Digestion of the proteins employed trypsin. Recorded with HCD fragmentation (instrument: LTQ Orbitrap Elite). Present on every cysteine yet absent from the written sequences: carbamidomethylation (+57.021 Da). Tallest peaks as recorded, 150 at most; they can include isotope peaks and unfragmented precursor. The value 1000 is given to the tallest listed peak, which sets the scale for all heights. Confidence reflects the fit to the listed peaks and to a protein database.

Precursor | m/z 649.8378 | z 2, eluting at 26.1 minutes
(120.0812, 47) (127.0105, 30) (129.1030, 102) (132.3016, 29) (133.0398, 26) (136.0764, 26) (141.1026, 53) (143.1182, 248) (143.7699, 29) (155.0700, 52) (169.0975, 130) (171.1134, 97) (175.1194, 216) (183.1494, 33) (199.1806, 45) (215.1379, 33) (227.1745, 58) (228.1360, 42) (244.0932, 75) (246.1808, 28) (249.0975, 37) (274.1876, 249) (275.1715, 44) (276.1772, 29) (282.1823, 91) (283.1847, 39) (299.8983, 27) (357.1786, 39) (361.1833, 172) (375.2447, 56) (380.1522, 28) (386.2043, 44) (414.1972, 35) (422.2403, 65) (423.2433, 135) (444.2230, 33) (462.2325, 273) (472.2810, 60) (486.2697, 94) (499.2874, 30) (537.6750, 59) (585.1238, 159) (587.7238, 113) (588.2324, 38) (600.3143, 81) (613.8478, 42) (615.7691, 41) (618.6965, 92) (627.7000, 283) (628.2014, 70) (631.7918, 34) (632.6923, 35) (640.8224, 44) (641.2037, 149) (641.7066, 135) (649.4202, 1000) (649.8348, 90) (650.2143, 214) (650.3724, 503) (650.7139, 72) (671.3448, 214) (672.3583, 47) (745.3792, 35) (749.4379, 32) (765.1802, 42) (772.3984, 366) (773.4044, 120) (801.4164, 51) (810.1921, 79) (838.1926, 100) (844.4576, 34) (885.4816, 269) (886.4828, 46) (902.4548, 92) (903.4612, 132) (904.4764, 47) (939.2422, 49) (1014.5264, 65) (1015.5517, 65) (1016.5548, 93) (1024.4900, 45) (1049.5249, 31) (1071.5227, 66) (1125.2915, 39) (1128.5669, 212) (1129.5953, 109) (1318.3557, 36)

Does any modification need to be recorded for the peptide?
No.

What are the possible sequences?
GIGGELTANPDVR [0.99]

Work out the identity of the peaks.
y1 at 175.1194, y2 at 274.1876, y4 at 486.2697, y5 at 600.3143, y6 at 671.3448, y7 at 772.3984, y8 at 885.4816, y9 at 1014.5264, y11 at 1128.5669, b2 at 171.1134, b3 at 228.1360, b5 at 414.1972, a2 at 143.1182, a5 at 386.2043, GGE internal at 244.0932, IGGE internal at 357.1786, y7 13C at 773.4044, y8 13C at 886.4828

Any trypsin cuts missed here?
There are none.

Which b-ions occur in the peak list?
b2, b3 and b5.

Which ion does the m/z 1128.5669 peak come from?
Peak m/z 1128.5669 -> y11: the last 11 residues (GGELTANPDVR), charge 1+.